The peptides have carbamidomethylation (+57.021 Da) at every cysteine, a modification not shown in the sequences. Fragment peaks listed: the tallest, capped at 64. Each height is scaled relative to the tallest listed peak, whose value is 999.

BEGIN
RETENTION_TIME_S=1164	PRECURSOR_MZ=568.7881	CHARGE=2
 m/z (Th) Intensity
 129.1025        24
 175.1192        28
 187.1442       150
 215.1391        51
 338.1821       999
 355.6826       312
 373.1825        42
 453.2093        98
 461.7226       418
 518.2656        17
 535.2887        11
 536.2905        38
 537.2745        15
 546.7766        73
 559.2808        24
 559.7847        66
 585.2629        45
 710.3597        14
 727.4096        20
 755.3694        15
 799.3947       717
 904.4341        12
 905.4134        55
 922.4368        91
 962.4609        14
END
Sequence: TIPDTRDYR - 99%
Modified residues: none; Chemical formula: C48H77N15O17; Monoisotopic mass: 1135.5622 Da; Error: -0.5 ppm; Measured neutral mass: 1135.562 Da
Peak labels: 338.1821 -> y2; 799.3947 -> b7; 461.7226 -> y7 2+; 355.6826 -> y5 2+; 187.1442 -> a2; 453.2093 -> y3; 922.4368 -> y7; 559.7847 -> parent-H2O 2+; 905.4134 -> y7-NH3; 215.1391 -> b2; 585.2629 -> internal PDTRD; 373.1825 -> internal DTR; 175.1192 -> y1; 518.2656 -> y8 2+; 710.3597 -> y5; 962.4609 -> b8; 904.4341 -> y7-H2O

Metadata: Conditions of this sample: run type: standard. Fragmented by HCD. Sample: chemically synthesised peptides.